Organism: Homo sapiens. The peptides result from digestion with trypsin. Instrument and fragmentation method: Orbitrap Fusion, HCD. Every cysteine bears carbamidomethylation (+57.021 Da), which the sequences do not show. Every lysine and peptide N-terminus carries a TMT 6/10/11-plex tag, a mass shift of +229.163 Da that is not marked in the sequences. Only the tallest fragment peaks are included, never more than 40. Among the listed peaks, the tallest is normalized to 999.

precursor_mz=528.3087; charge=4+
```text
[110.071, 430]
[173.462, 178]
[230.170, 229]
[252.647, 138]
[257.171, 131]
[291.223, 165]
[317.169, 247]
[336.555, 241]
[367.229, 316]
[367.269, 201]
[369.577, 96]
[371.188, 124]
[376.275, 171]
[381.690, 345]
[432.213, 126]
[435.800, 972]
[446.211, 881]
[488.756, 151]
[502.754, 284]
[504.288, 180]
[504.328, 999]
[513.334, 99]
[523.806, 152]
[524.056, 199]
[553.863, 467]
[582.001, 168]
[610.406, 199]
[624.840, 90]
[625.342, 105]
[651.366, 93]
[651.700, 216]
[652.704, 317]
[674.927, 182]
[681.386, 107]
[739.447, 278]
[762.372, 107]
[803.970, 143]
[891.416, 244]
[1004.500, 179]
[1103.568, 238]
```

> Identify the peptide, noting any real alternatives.
HHEEEIVHHKK
Reliability: 0.99

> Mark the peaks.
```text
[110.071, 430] Imm-H
[173.462, 178] unassigned
[230.170, 229] whole tag
[252.647, 138] b2(2+)
[257.171, 131] unassigned
[291.223, 165] unassigned
[317.169, 247] b3(2+)
[336.555, 241] y4(3+)
[367.229, 316] b1
[367.269, 201] y2(2+)
[369.577, 96] y5(3+)
[371.188, 124] unassigned
[376.275, 171] y1
[381.690, 345] b4(2+)
[432.213, 126] unassigned
[435.800, 972] y3(2+)
[446.211, 881] b5(2+)
[488.756, 151] unassigned
[502.754, 284] b6(2+)
[504.288, 180] b2
[504.328, 999] y4(2+)
[513.334, 99] unassigned
[523.806, 152] prec-H2O(4+)
[524.056, 199] prec-NH3(4+)
[553.863, 467] y5(2+)
[582.001, 168] y10(3+)
[610.406, 199] y6(2+)
[624.840, 90] unassigned
[625.342, 105] unassigned
[651.366, 93] unassigned
[651.700, 216] unassigned
[652.704, 317] unassigned
[674.927, 182] y7(2+)
[681.386, 107] unassigned
[739.447, 278] y8(2+)
[762.372, 107] b4
[803.970, 143] y9(2+)
[891.416, 244] b5
[1004.500, 179] b6
[1103.568, 238] b7
```

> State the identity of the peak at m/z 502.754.
That peak, m/z 502.754, is b6(2+): the first 6 residues (HHEEEI), charge 2+.

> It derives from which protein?
ATPase inhibitor, mitochondrial (ATP5IF1, Q9UII2), residues 73 to 83.

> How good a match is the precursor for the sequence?
Error in ppm: +0.2 (calculated m/z 528.3086).